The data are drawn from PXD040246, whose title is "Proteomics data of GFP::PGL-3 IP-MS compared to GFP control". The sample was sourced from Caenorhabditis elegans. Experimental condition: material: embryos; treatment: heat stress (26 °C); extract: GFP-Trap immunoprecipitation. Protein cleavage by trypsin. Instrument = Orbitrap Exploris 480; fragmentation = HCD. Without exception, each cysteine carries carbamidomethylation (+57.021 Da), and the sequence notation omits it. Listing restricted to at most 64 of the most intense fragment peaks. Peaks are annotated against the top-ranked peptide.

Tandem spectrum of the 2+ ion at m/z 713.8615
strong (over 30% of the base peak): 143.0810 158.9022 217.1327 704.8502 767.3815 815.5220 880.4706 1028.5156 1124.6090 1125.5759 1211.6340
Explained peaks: {"y6+": 767.38, "y7+ +I": 880.47, "y9+ +PF": 1124.61, "y10+ +S": 1211.63, "precursor-H2O++": 704.85}
Best match: QSSPFISLNMFR
Posterior probability: 0.90
Modified residues: none | Chemical formula: C64H99N17O18S | Monoisotopic mass: 1425.7075 Da | Error: +0.7 ppm | Intensity explained: 52% | Bonds covered: 4 of 11 | Species: Caenorhabditis elegans